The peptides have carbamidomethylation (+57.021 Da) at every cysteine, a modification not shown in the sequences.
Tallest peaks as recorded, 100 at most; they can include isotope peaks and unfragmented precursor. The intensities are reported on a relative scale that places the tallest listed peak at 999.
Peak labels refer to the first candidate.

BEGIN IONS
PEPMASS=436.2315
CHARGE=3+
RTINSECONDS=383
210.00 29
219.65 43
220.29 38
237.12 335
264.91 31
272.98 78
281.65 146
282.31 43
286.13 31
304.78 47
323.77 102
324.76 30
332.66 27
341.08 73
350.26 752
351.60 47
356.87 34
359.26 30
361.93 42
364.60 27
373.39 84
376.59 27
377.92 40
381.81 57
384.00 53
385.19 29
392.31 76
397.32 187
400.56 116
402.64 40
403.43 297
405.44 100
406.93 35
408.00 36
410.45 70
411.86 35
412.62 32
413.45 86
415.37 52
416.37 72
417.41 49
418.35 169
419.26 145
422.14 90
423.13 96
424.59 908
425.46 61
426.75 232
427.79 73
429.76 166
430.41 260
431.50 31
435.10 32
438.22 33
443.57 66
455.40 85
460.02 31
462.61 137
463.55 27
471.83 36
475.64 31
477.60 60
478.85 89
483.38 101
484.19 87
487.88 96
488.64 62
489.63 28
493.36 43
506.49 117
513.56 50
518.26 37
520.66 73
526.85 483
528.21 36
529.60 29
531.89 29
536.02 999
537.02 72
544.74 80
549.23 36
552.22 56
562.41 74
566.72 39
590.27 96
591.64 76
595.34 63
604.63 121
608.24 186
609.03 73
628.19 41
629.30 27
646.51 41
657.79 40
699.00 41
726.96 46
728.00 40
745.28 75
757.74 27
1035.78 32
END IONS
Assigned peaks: 237.12 is b2 | 281.65 is y4^2+ | 350.26 is y5^2+ | 373.39 is b6^2+ | 403.43 is y9^3+ | 430.41 is p-H2O^3+ | 493.36 is b4 | 526.85 is y8-H2O^2+ | 536.02 is y8^2+ | 562.41 is y4 | 590.27 is b5-H2O | 604.63 is y9^2+ | 608.24 is b5
Top hit: VHKKDHHSYR
Confidence: secure, 99%
Molecular formula: C57H87N21O15
Monoisotopic mass: 1305.6691 Da
Error: +2.8 ppm
Explained intensity: 38%
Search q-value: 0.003
Protein match: Small ribosomal subunit protein uS15 (rpsO, A0A2T5IRE1)
Location: 45-54

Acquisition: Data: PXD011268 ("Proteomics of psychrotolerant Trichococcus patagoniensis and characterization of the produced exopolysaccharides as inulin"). The sample derives from Trichococcus patagoniensis. Sample conditions: strain: DSM 18806T; material: cells; treatment: growth at 0 °C; extract: French press lysate, in-gel tryptic digest; fraction: gel slice d. Digestion protease: trypsin. Tandem mass spectra were obtained on LTQ Orbitrap by means of CID fragmentation. Fragment tolerance: 0.5 m/z.